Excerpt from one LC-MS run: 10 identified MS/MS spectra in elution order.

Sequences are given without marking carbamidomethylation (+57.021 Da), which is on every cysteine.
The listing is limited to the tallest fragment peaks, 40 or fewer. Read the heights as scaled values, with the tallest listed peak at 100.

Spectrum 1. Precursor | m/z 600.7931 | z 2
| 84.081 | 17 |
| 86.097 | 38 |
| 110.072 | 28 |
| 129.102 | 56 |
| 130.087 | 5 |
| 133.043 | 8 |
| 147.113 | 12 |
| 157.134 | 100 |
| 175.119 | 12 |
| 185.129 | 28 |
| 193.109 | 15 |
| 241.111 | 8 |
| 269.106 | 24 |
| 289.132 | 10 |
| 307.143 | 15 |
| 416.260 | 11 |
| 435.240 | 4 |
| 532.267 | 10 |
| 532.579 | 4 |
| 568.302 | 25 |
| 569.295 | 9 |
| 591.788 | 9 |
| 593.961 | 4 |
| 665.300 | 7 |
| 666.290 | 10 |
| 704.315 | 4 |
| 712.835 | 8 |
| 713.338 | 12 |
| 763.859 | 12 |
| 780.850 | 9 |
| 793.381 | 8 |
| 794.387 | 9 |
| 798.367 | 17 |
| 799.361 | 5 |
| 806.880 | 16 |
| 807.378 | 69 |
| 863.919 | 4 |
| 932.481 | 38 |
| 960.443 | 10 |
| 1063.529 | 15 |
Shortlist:
1) HMGSKEDVAAR, 90%
PTMs: none; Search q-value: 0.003; Source protein: V-type proton ATPase subunit G (100119565, A0A7M7HH86)
Annotation:
932.48 y9
110.07 imm(H)
269.11 b2
84.08 imm(K-NH3)
1063.53 y10
175.12 y1
416.26 y4
532.27 y10 2+
591.79 precursor-H2O 2+
241.11 a2

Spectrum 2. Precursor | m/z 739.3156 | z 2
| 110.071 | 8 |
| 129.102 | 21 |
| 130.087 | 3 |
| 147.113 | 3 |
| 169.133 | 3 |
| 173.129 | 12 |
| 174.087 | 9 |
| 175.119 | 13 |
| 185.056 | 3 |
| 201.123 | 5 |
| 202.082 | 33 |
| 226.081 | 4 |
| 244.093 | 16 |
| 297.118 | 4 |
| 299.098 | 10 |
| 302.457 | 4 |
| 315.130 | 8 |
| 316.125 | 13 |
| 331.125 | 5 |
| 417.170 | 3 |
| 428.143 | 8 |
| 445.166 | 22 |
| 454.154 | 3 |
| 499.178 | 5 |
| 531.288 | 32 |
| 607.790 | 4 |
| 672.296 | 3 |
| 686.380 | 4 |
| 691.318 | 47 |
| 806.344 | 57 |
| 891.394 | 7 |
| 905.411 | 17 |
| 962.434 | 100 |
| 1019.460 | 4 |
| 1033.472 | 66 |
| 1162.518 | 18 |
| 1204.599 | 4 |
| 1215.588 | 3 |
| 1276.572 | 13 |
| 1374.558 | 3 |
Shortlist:
1) NSNEAGVDCPSTAR, 90%
PTMs: only the fixed ones; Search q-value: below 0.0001; Source protein: UDP-N-acetylglucosamine diphosphorylase (100118725, A0A7M7G7M0)
Annotation:
962.43 y9
1033.47 y10
806.34 y7
691.32 y6
202.08 b2
531.29 y5
445.17 b4
1162.52 y11
905.41 y8
244.09 int. NE
316.13 b3
175.12 y1
299.10 b3-NH3
174.09 a2
315.13 int. NEA
428.14 b4-NH3
499.18 b5-NH3
331.13 int. SNE
297.12 int. NEA-H2O
226.08 int. NE-H2O
417.17 a4
185.06 b2-NH3
672.30 b7

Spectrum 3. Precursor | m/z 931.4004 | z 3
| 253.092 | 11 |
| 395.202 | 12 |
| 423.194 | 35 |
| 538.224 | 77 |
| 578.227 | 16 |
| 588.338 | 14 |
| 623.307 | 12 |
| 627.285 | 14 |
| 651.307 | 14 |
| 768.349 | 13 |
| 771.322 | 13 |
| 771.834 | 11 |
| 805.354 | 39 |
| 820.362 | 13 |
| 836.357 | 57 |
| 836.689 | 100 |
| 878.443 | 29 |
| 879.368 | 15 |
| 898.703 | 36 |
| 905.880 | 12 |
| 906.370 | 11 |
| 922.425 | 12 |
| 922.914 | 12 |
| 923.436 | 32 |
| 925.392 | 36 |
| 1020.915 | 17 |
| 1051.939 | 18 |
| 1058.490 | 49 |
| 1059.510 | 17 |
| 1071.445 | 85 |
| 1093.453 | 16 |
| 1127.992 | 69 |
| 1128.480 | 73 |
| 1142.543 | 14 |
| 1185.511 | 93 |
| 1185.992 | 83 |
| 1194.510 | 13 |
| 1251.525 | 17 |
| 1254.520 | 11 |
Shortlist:
1) VGEHDITTERDCQGTGSEEICNER, 90%
PTMs: only the fixed ones; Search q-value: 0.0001; Source protein: CLIP domain-containing serine protease (100115458, A0A7M6UD29)
Annotation:
836.69 y21 3+ isotope
1185.51 y20 2+
1071.45 y18 2+
538.22 b5
1127.99 y19 2+
836.36 y21 3+
925.39 precursor-H2O 3+
423.19 b4
1020.92 y17 2+
1251.53 y11
578.23 y4
1093.45 y9
879.37 y22 3+
651.31 b6
627.29 b11 2+
1194.51 y10
820.36 y6
771.32 b13 2+
905.88 y15 2+
395.20 a4
253.09 int. HD

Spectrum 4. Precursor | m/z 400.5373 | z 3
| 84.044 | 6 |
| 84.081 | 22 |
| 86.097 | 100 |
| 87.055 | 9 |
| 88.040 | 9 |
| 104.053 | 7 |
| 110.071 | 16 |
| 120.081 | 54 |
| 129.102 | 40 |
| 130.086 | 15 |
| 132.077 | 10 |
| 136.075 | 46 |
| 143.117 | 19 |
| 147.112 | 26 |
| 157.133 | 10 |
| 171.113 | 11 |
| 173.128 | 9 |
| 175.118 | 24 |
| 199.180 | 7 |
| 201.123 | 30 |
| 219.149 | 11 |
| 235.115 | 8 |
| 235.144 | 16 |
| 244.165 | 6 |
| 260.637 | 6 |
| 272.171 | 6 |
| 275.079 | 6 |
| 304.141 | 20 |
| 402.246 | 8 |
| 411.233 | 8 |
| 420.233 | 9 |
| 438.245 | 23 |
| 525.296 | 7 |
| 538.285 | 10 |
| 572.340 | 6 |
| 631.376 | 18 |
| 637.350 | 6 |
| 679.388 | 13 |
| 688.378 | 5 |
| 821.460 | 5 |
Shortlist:
1) NCFVGALPHGK, 90%
PTMs: only the fixed ones; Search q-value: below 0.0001; Source protein: Tetratricopeptide repeat protein 5 OB fold domain-containing protein (100118823, A0A7M7G468)
Annotation:
86.10 imm(L/I)
120.08 imm(F)
129.10 y1-H2O
147.11 y1
438.25 y4
84.08 imm(K-NH3)
110.07 imm(H)
130.09 y1-NH3
679.39 y7
420.23 y4-H2O
87.06 a1
275.08 b2

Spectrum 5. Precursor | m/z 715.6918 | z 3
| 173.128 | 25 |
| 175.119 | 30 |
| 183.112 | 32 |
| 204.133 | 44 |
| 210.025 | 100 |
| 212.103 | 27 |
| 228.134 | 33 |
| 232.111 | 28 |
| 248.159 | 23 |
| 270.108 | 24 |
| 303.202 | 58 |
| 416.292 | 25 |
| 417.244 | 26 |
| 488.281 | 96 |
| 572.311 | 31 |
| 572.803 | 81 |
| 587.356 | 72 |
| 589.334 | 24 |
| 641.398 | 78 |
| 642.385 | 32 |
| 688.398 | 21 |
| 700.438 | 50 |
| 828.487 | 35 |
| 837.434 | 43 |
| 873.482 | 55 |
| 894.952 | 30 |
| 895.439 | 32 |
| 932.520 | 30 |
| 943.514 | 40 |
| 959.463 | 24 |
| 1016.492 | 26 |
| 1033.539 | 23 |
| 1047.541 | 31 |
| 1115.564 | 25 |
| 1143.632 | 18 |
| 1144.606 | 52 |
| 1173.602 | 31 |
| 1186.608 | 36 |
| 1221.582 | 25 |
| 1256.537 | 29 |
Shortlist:
1) INEDGENLNLHHQELLEK, 90%
PTMs: none; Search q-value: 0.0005; Source protein: Nucleotide exchange factor SIL1 (100122879, A0A7M7G7N5)
Annotation:
837.43 y14 2+
228.13 b2
894.95 y15 2+
1016.49 y17 2+
959.46 y16 2+
1033.54 y8

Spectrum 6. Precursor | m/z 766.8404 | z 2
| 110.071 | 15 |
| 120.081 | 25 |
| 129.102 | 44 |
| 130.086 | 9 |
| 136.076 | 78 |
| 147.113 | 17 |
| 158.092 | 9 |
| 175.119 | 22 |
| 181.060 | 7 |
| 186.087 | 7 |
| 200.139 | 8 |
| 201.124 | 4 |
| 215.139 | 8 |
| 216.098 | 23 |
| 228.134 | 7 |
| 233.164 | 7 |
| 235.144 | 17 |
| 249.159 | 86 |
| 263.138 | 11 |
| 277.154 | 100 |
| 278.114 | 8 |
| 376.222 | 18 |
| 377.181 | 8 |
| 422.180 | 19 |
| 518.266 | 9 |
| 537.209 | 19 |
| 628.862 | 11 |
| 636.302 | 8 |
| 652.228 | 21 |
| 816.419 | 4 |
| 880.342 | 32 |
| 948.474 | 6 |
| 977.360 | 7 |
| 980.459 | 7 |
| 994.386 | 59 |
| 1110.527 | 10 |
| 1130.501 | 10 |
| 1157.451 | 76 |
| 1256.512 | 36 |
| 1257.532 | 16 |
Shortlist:
1) LYVYNIDDDSCR, 99%
PTMs: only the fixed ones; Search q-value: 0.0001; Source protein: PDZ GRASP-type domain-containing protein (100123491, A0A7M7H7N1)
Annotation:
277.15 b2
249.16 a2
136.08 imm(Y)
1157.45 y9
994.39 y8
1256.51 y10
880.34 y7
175.12 y1
652.23 y5
537.21 y4
422.18 y3
376.22 b3
235.14 int. YV-CO
263.14 int. YV
158.09 y1-NH3
278.11 int. YN
636.30 b5-NH3
377.18 int. VYN
200.14 int. NI-CO
977.36 y8-NH3
228.13 int. NI

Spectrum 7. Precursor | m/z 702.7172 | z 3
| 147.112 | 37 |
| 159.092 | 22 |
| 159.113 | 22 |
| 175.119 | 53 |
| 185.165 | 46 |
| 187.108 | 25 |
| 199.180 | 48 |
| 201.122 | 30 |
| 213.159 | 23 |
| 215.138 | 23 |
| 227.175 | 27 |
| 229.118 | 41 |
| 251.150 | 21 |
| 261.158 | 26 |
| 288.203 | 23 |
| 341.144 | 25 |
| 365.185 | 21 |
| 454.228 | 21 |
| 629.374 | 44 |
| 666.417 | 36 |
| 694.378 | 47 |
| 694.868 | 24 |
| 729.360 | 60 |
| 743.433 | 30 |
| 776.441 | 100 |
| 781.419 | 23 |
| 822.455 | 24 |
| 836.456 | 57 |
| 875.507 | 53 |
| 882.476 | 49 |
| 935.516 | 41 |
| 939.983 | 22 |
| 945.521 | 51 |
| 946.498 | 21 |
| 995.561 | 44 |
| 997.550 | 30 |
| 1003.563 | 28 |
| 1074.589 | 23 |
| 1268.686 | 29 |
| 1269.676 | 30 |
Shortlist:
1) IDFEGKKDVAQVFNNILR, 90%
PTMs: none; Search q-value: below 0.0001; Source protein: Protein Mo25 (100122951, A0A7M7HEY4)
Annotation:
776.44 y6
175.12 y1
875.51 y7
629.37 y5
229.12 b2
201.12 a2
1003.56 y8
288.20 y2

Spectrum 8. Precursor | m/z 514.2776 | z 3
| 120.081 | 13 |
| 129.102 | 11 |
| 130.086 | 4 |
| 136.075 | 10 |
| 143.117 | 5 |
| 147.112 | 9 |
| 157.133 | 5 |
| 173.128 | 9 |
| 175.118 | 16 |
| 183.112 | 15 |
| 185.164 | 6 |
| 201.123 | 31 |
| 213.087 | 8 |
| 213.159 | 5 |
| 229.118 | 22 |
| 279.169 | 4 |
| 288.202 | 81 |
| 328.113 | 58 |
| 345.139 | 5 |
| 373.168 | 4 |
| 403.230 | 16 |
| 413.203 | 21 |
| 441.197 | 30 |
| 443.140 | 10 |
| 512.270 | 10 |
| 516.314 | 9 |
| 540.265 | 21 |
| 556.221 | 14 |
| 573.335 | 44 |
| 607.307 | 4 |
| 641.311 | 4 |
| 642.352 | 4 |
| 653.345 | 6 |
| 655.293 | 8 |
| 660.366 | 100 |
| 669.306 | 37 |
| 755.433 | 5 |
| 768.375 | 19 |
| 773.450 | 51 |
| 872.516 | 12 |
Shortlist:
1) LDPDDIVLSGIDLR, 99%
PTMs: none; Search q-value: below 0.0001
Annotation:
660.37 y6
288.20 y2
328.11 int. DPD
773.45 y7
573.34 y5
669.31 b6
201.12 a2
441.20 b4
229.12 b2
413.20 a4
540.27 int. PDDIV
768.38 b7
175.12 y1
403.23 y3
556.22 b5
872.52 y8
443.14 int. DPDD
516.31 y4
213.09 int. DP
185.16 int. IV-CO
653.35 int. PDDIVL
213.16 int. IV
755.43 y7-H2O
641.31 a6
373.17 int. SGID
642.35 y6-H2O

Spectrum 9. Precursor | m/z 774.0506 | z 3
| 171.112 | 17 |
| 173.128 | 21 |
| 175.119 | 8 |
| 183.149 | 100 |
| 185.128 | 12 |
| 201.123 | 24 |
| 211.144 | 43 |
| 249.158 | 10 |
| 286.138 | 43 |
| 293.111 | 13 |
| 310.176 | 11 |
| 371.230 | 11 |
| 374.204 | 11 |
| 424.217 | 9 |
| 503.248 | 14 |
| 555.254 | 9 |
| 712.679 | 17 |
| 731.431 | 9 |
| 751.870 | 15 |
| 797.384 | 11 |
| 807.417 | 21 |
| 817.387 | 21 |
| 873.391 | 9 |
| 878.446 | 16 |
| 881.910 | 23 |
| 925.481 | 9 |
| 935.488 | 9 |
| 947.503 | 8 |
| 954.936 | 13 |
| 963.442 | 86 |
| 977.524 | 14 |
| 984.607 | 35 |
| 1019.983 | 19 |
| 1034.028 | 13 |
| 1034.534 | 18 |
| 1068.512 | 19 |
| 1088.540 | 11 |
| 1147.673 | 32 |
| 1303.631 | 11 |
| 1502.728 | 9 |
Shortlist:
1) ALPIYEMAQNTYKELMNYK, 99%
PTMs: none; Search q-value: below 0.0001; Source protein: Apolipophorins (100120378, A0A7M7G5E8)
Annotation:
963.44 y15 2+
881.91 y14 2+
817.39 y13 2+
1019.98 y16 2+
1068.51 y17 2+
712.68 y17 3+
751.87 y12 2+
503.25 int. PIYE
954.94 y15-NH3 2+
185.13 b2
797.38 y6
310.18 y2
1088.54 y8
374.20 int. PIY
371.23 int. KEL
1303.63 y10
925.48 y7
873.39 y14-NH3 2+
1502.73 y12
424.22 y3
555.25 y4

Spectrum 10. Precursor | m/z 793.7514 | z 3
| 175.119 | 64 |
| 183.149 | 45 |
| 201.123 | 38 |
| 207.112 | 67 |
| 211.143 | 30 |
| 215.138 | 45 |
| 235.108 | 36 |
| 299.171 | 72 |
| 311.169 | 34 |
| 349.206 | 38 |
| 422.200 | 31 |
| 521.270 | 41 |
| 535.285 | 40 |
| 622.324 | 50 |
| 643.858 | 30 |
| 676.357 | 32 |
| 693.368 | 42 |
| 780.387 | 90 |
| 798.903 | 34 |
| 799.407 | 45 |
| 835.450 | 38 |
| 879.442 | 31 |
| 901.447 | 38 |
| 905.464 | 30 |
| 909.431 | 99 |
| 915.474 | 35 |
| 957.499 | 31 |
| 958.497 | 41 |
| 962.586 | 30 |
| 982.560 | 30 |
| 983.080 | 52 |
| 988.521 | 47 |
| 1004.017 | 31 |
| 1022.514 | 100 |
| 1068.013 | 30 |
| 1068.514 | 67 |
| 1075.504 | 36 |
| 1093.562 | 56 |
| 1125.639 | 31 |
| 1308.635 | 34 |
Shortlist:
1) QNLTVITSTLNTALESASWTTK, 90%
PTMs: none; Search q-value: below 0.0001
Annotation:
1022.51 y9
909.43 y8
780.39 y7
1093.56 y10
622.32 y5
693.37 y6
535.29 y4
349.21 y3
1308.64 y12
1004.02 y19-NH3 2+

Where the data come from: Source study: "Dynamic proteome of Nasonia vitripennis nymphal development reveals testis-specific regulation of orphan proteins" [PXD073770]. This sample is of Nasonia vitripennis origin. Proteolysis: trypsin. MS instrument: Q Exactive HF.